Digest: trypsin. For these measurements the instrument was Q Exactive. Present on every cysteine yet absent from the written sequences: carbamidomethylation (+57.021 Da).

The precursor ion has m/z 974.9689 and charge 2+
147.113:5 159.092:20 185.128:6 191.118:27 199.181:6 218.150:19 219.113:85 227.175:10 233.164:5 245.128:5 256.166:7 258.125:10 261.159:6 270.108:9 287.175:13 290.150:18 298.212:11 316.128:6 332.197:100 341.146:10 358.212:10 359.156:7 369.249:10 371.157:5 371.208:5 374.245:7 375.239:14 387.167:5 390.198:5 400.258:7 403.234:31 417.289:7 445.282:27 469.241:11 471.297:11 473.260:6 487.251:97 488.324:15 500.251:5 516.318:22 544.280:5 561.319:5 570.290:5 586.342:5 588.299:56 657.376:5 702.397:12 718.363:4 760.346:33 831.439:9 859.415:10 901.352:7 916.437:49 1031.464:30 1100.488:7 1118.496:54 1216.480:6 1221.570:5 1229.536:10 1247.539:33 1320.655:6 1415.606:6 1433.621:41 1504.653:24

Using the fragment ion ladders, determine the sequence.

At charge 2+, a precursor m/z of 974.9689 gives a neutral mass of 1947.923 Da.

y series | from C-terminus | start H2O + H+ (19.018):
y1 147.113: +128.095 = K
y2 218.150: +71.037 = A
y4 390.198: +172.048 = possibly D + G
y5 487.251: +97.053 = P
y6 588.299: +101.048 = T
y8 760.346: +172.047 = possibly D + G
y9 859.415: +99.069 = V
y10 916.437: +57.022 = G
y11 1031.464: +115.027 = a gap consistent with D
y12 1118.496: +87.032 = S
y13 1247.539: +129.043 = E
y14 1433.621: +186.082 = W
y15 1504.653: +71.032 = A
From the final y ion to the whole peptide (MH+): 444.28 = a gap of unknown composition

With a proton (1.007) as the starting point, the b ladder from the N-terminus reads:
b2 219.113: +218.106 = possibly A + F
b3 332.197: +113.084 = L/I
b4 445.282: +113.085 = L/I
b5 516.318: +71.036 = A
b6 702.397: +186.079 = W
b7 831.439: +129.042 = E

Reading, N- to C-terminus: [218.106 Da]LLAWES[115.027 Da]GV[172.047 Da]TP[172.048 Da]AK (unresolved stretches are given as masses). Mass does not tell L from I, so L stands for either.

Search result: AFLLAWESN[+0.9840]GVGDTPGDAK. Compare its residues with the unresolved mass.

AF accounts for the 218.106 gap (calc. 218.106).
N[+0.9840] accounts for the 115.027 gap (calc. 115.027).
GD accounts for the 172.047 gap (calc. 172.048).
GD accounts for the 172.048 gap (calc. 172.048).
Whole peptide: calculated 1947.921 Da, measured 1947.923.

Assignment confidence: 99%
Identified fragments: 147.11 y1; 218.15 y2; 390.20 y4; 487.25 y5; 588.30 y6; 760.35 y8; 859.42 y9; 916.44 y10; 1031.46 y11; 1118.50 y12; 1247.54 y13; 1433.62 y14; 1504.65 y15; 219.11 b2; 332.20 b3; 445.28 b4; 516.32 b5; 702.40 b6; 831.44 b7; 469.24 y5-H2O; 570.29 y6-H2O; 1100.49 y12-H2O; 1229.54 y13-H2O; 1415.61 y14-H2O; 191.12 a2; 417.29 a4; 488.32 a5; 185.13 int(LA); 199.18 int(LL-CO); 227.18 int(LL); 233.16 int(FL-CO); 258.13 int(AW); 261.16 int(FL); 270.11 int(PGD); 298.21 int(LLA); 316.13 int(WE); 341.15 int(PGDA); 359.16 int(SN[+0.9840]GV); 371.16 int(GDTP); 371.21 int(LAW); 374.25 int(FLL); 387.17 int(AWE); 500.25 int(LAWE); 159.09 imm(W)